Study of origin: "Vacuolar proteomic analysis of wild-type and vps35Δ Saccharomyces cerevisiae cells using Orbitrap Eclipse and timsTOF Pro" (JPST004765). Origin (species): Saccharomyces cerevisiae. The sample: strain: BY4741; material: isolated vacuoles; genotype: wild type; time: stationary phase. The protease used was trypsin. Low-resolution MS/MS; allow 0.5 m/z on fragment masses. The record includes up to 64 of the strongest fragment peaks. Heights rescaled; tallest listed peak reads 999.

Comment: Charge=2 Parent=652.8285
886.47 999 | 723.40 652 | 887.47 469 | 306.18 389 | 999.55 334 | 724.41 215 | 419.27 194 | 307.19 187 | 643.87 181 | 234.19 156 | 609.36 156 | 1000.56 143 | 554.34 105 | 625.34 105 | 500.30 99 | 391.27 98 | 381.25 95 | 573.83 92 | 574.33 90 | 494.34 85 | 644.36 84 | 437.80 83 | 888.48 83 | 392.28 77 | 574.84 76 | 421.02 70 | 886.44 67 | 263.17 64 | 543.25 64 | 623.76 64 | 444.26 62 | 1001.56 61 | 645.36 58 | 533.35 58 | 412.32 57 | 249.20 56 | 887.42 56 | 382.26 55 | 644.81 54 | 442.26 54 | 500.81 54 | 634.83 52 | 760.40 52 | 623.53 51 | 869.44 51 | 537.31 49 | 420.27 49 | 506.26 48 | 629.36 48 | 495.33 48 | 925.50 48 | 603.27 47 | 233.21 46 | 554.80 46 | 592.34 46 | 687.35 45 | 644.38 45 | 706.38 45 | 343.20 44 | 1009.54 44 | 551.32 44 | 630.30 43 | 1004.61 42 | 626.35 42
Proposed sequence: TGFLYNDIFSK
Probability: 0.99
Chemical formula: C62H89N13O18 | Intensity explained: 58% | Precursor neutral mass: 1303.642 Da | Peptide ends: one end was not made by the enzyme | Stretches of unproven order: T1-G2, S10-K11
Fragment ions:
- y(7), 886.47
- y(6), 723.40
- b(3), 306.18
- y(8), 999.55
- y(6) isotope, 724.41
- b(4), 419.27
- p-H2O 2+, 643.87
- y(2), 234.19
- y(5), 609.36
- y(8) isotope, 1000.56
- a(5), 554.34
- y(8) 2+, 500.30
- a(4), 391.27
- y(3), 381.25
- y(9) 2+, 573.83
- y(4), 494.34
- y(7) isotope, 887.42
- y(7)-NH3, 869.44
- b(4) isotope, 420.27
- y(5)-NH3, 592.34
- y(6)-NH3, 706.38